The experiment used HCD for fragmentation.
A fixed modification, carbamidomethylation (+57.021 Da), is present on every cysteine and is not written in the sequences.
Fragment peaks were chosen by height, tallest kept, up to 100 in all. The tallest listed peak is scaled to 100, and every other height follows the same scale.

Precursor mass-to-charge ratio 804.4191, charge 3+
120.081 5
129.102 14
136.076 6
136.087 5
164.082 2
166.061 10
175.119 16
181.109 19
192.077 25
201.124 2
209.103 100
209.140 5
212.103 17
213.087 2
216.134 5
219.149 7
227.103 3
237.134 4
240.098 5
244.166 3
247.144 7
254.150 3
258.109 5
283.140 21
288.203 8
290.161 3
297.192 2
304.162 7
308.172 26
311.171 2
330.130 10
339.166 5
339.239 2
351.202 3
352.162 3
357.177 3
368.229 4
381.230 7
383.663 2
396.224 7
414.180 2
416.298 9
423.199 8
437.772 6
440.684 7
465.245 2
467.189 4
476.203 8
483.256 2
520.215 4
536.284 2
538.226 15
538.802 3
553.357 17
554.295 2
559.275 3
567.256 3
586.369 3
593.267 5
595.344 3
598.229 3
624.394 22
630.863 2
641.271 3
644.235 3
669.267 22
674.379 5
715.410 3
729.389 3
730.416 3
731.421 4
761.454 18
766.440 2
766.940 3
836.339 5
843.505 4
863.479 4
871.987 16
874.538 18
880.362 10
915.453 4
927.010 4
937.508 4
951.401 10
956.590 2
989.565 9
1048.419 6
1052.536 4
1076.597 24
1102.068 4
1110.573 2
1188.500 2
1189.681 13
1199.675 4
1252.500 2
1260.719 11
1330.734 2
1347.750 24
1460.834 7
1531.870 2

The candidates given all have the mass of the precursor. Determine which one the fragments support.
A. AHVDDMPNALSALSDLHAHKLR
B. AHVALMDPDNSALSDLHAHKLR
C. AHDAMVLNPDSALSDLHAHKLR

Answer: A
Matched b and y ions by option: 36 for A, 22 for B and 20 for C.

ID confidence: very strong, 99%
Fragment ions:
175.12 y1
181.11 a2
201.12 int LS
209.10 b2
209.14 int HV-CO
212.10 b4++
237.13 int HV
283.14 int PNA
288.20 y2
290.16 b3-H2O
308.17 b3
330.13 int VDD
352.16 int HVD
381.23 y6++
383.66 b7++
396.22 int PNAL
414.18 int MPNA
416.30 y3
423.20 b4
437.77 y7++
440.68 b8++
467.19 int HVDD
476.20 b9++
483.26 int PNALS
520.22 b5-H2O
538.23 b5
538.80 y9++
553.36 y4
554.30 int PNALSA
567.26 b11-H2O++
595.34 y10++
624.39 y5
630.86 y11++
641.27 a6
669.27 b6
674.38 y12++
761.45 y6
766.44 y14++
766.94 y14++ iso1
863.48 y16-NH3++
871.99 y16++
874.54 y7
880.36 b8
937.51 y17++
951.40 b9
989.57 y8
1052.54 y19++
1076.60 y9
1102.07 y20++
1189.68 y10
1260.72 y11
1330.73 y12-NH3
1347.75 y12
1460.83 y13
1531.87 y14